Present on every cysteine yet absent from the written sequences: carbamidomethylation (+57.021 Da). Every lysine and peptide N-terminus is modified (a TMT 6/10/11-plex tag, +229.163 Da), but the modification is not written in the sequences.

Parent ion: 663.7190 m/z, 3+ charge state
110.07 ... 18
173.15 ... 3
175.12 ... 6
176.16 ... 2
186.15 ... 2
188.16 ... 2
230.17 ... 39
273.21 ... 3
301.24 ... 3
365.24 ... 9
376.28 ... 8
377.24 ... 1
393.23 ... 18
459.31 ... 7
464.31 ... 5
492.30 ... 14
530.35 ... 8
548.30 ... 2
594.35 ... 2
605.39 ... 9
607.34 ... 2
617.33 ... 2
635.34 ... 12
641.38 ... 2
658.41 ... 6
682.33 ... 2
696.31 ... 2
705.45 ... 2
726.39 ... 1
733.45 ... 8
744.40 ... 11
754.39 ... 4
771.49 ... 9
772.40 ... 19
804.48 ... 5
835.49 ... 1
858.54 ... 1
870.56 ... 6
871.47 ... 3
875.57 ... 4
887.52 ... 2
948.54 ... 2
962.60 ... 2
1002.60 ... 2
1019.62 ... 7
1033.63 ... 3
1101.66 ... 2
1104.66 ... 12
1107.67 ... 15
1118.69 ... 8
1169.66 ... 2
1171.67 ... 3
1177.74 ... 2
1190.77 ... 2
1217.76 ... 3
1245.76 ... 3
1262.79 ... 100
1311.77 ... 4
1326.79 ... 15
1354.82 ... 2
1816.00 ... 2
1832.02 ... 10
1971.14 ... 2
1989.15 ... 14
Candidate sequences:
- FNGSHVVGSPFKVR: 0.99
Chemical formula: C86[13C]8H147N23[15N]2O22
Theoretical neutral mass: 1988.1362 Da
Mass error: -0.5 ppm
Backbone bonds with an ion: 9 of 13
Protein's organism: Homo sapiens
Measured neutral mass: 1988.135 Da
Order not fixed by the main ion series: N2-G3, P10-V13
Ion assignments:
110.07 ... 18 imm(H)
173.15 ... 3 n/a
175.12 ... 6 y1
176.16 ... 2 n/a
186.15 ... 2 n/a
188.16 ... 2 n/a
230.17 ... 39 tag ion
273.21 ... 3 n/a
301.24 ... 3 n/a
365.24 ... 9 n/a
376.28 ... 8 n/a
377.24 ... 1 b1
393.23 ... 18 n/a
459.31 ... 7 n/a
464.31 ... 5 n/a
492.30 ... 14 n/a
530.35 ... 8 n/a
548.30 ... 2 b3
594.35 ... 2 n/a
605.39 ... 9 n/a
607.34 ... 2 a4
617.33 ... 2 b4-H2O
635.34 ... 12 b4
641.38 ... 2 n/a
658.41 ... 6 n/a
682.33 ... 2 n/a
696.31 ... 2 n/a
705.45 ... 2 n/a
726.39 ... 1 n/a
733.45 ... 8 n/a
744.40 ... 11 a5
754.39 ... 4 b5-H2O
771.49 ... 9 n/a
772.40 ... 19 b5
804.48 ... 5 n/a
835.49 ... 1 n/a
858.54 ... 1 y5-NH3
870.56 ... 6 n/a
871.47 ... 3 b6
875.57 ... 4 y5
887.52 ... 2 n/a
948.54 ... 2 n/a
962.60 ... 2 y6
1002.60 ... 2 y7-NH3
1019.62 ... 7 y7
1033.63 ... 3 n/a
1101.66 ... 2 y8-NH3
1104.66 ... 12 n/a
1107.67 ... 15 n/a
1118.69 ... 8 y8
1169.66 ... 2 n/a
1171.67 ... 3 n/a
1177.74 ... 2 n/a
1190.77 ... 2 n/a
1217.76 ... 3 y9
1245.76 ... 3 n/a
1262.79 ... 100 n/a
1311.77 ... 4 n/a
1326.79 ... 15 n/a
1354.82 ... 2 y10
1816.00 ... 2 n/a
1832.02 ... 10 n/a
1971.14 ... 2 n/a
1989.15 ... 14 precursor

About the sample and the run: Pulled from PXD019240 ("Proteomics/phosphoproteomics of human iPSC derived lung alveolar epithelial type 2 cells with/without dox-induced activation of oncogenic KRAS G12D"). The sample analysed here came from Homo sapiens. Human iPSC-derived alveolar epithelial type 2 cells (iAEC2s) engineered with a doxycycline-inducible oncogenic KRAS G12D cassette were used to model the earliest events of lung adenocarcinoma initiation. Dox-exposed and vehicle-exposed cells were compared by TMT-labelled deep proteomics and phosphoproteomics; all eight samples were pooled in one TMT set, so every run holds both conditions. The sample: strain: iPSC line with NKX2-1 GFP and SFTPC tdTomato reporters; material: iPSC-derived alveolar epithelial type 2 cells; genotype: doxycycline-inducible KRAS G12D in AAVS1; extract: whole proteome; tmt mix: doxycycline vs vehicle. Protein cleavage by trypsin. Instrument | Q Exactive HF-X. The peak lists were processed by MaxQuant, which moves fragments of known charge to their 1+ m/z.